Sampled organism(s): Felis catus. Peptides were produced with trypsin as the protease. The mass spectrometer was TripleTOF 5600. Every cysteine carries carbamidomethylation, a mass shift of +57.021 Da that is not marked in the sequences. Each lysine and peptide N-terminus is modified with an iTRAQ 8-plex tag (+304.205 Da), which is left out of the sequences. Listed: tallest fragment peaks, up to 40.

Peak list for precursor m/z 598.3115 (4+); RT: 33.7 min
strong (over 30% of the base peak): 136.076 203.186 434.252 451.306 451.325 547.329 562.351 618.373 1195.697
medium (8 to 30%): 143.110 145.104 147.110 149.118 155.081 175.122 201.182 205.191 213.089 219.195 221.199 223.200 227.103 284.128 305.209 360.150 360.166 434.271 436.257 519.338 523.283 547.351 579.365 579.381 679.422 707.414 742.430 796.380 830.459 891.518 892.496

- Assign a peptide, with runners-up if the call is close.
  {"ELAPDFYQPGPEYQK": "very high, 99%"}

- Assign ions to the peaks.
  {"434.252": "b1", "451.325": "y1", "136.076": "Imm-Y", "618.373": "b3", "547.329": "b2", "562.351": "y2-NH3", "830.459": "b5", "305.209": "intact tag", "579.381": "y2", "519.338": "a2", "227.103": "int(PE)", "742.430": "y3", "155.081": "int(PG)"}

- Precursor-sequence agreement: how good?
  Against the calculated m/z of 598.3177, the error is -10.3 ppm.

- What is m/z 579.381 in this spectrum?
  m/z 579.381 is due to y2, that is, the last 2 residues (QK), charge 1+.

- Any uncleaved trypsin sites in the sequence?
  None.

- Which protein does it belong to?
  Junctophilin (JPH2, A0ABI7ZVK9), residues 455 to 469.